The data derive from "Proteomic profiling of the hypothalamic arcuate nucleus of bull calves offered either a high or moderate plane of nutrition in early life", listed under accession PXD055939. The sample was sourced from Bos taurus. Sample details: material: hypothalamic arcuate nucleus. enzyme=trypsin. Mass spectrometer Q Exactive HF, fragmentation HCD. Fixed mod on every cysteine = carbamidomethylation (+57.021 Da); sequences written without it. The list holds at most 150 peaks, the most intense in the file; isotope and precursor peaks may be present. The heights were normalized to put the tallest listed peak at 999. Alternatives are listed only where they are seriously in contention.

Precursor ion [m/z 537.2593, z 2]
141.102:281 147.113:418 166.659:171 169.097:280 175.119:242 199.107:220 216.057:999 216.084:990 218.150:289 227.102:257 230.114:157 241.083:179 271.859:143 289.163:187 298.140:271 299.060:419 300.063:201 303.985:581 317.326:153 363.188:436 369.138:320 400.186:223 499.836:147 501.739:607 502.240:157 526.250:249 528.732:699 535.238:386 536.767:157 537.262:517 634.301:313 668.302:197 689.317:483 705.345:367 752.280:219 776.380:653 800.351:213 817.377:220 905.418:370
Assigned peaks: 147.113 = y1, 218.150 = y2, 535.238 = y5, 634.301 = y6, 705.345 = y7, 776.380 = y8, 905.418 = y9, 501.739 = y10^2, 169.097 = b2, 298.140 = b3, 141.102 = a2, 537.262 = precursor^2, 502.240 = y10^2 13C
Assignment: APEAAVSDDAK 0.99
Modifications: none | Elemental formula: C44H72N12O19 | Calculated mass: 1072.5037 Da | Mass error: +0.4 ppm | Matched intensity: 37% | Bond coverage: 8 of 10 | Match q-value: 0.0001 | Protein: Neuron navigator 1 (NAV1, A0AAA9TZB0) | Location: 470-480 | Organism: Bos taurus | Order not shown by the fragments: S7-D9
Probable co-eluting peptide: QEQYYSEK [z=2] - 363.188 = y3, 526.250 = y4, 689.317 = y5, 817.377 = y6